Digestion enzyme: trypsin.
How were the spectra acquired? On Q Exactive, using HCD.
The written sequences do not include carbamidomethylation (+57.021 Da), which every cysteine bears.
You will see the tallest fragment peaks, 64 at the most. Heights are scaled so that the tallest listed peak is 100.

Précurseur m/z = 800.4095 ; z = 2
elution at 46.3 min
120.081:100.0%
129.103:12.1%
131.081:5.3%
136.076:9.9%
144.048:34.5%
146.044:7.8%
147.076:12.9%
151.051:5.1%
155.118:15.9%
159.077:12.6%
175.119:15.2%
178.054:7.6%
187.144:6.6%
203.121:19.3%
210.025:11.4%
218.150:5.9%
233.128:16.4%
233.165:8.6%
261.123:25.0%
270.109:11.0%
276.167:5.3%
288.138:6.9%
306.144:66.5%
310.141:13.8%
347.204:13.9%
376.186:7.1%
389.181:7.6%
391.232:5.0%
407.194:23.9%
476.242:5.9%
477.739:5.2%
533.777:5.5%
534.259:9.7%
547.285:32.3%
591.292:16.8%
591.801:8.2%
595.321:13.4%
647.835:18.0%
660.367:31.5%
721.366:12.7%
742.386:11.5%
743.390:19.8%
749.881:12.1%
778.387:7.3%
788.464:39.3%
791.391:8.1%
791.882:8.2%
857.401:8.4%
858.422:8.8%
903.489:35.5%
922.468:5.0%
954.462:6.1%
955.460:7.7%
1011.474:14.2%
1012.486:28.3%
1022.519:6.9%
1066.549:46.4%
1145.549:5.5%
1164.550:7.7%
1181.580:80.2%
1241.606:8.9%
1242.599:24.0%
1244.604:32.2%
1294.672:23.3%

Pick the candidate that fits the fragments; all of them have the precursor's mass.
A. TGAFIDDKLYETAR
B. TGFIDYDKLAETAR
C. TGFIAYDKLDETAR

Chosen: B (TGFIDYDKLAETAR). Matching the b and y ions to the spectrum gives 6 for A, 18 for B and 11 for C.

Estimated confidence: probable, 90%
Peak identities:
mz,ion
120.081,imm(F)
131.081,a2
136.076,imm(Y)
159.077,b2
175.119,y1
288.138,b3-H2O
306.144,b3
347.204,y3
376.186,FID internal
407.194,YDK internal
476.242,y4
533.777,y9^2
534.259,b5
547.285,y5
591.292,y10^2
647.835,y11^2
660.367,y6
721.366,y12^2
749.881,y13^2
788.464,y7
791.391,p-H2O^2
791.882,p-NH3^2
903.489,y8
1066.549,y9
1164.550,y10-NH3
1181.580,y10
1294.672,y11